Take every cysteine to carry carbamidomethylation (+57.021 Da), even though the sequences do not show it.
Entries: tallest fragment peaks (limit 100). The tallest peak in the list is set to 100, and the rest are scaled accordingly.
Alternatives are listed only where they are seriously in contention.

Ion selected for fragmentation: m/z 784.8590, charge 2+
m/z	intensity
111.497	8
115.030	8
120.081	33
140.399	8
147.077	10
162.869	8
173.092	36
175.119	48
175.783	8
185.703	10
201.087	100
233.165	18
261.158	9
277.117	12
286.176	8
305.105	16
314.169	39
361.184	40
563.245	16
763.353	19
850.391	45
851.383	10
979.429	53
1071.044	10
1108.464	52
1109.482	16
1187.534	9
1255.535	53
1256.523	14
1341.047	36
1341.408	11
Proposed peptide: AELFEESSLSDADR
Est. probability: 99%
Formula: C65H101N17O28; Precursor error: +2.1 ppm; Bonds covered: 9 of 13; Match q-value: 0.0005; Protein's organism: Sordaria macrospora; Residues the ladder does not order: A1-E2, S8-L9, S10-D11, A12-D13
Interpreted peaks: 201.09 (b2); 979.43 (y9); 1255.54 (y11); 1108.46 (y10); 175.12 (y1); 850.39 (y8); 361.18 (y3); 314.17 (b3); 173.09 (a2); 120.08 (immonium F); 763.35 (y7); 233.17 (int(LF-CO)); 563.25 (y5); 277.12 (int(FE)); 261.16 (int(LF)); 286.18 (a3)

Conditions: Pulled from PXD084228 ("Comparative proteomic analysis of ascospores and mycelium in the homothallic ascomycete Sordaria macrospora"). The sample analysed here came from Sordaria macrospora. Conditions of this sample: genotype: wild type; medium: SWG medium. Digestion protease: trypsin. These are HCD spectra acquired on Q Exactive HF.